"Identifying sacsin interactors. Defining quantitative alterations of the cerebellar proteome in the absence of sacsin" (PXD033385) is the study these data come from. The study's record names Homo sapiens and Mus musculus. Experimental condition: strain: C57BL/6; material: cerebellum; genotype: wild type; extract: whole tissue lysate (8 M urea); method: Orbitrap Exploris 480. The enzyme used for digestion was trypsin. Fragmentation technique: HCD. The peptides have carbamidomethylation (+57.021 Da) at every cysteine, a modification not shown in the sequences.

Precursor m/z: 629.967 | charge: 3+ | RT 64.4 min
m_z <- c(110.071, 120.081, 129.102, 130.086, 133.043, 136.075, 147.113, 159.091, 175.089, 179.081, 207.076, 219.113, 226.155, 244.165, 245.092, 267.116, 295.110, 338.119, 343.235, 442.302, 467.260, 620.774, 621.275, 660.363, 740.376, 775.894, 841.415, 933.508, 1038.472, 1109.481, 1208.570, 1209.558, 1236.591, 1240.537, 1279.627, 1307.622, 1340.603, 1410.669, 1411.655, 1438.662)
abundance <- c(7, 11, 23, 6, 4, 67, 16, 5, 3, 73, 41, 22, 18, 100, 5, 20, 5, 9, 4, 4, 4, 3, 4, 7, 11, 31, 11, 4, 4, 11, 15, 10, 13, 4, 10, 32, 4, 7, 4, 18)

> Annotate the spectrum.
y1 = 147.113 | y2 = 244.165 | y3 = 343.235 | y4 = 442.302 | y8 = 933.508 | y8++ = 467.260 | y11++ = 660.363 | y12++ = 740.376 | y13++ = 775.894 | y14++ = 841.415 | b1 = 207.076 | b2 = 338.119 | y1-H2O = 129.102 | y1-NH3 = 130.086 | y2-H2O = 226.155 | a1 = 179.081 | immonium C(cam) = 133.043 | immonium Y = 136.075

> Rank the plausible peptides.
[+43.0058]-YMACCLLYRGDVVPK
Match confidence: probable, 90%
Competing matches: n/a

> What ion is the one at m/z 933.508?
That's y8 at m/z 933.508, in other words the last 8 residues (YRGDVVPK), charge 1+.

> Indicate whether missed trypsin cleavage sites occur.
After R9; 1 in total.